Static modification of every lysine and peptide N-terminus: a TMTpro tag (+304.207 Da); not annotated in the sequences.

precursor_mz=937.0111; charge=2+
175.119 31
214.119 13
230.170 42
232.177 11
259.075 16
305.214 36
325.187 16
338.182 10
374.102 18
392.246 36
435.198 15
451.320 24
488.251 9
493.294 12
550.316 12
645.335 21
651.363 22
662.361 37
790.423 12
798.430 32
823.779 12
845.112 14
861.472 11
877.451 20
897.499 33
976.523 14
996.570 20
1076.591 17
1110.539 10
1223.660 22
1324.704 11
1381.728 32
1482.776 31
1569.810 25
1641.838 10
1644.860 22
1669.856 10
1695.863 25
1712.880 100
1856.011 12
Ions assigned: y1 +R (175.12), y2 +Y (338.18), y5 +PLN (662.36), y6 +Q (790.42), y7 +S (877.45), y8 +V (976.52), b1 +S (392.25), b2 +T (493.29), b3 +G (550.32), b4 +T (651.36), b5 +F (798.43), b6 +V (897.50), b7 +V (996.57), y3-17 (435.20), y5-17 (645.34), int PLN (325.19), int PLNY (488.25), tag ion (305.21)
First choice: STGTFVVSQPLNYR
Match probability: 99%
Mods: only the fixed ones
Molecular formula: C78[13C]7H134N20[15N]2O25
Protein match: 4-trimethylaminobutyraldehyde dehydrogenase (Aldh9a1, Q9JLJ2)
Protein positions: 2-15
Neutral mass: 1872.008 Da

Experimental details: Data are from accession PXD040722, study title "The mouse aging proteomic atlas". The sample was prepared from Mus musculus. Experimental condition: strain: C57BL/6J; genotype: wild type; mixed in run: ages 6, 15, 24 and 30 months. The proteins were cleaved with trypsin. The peptides were measured on Orbitrap Fusion Lumos.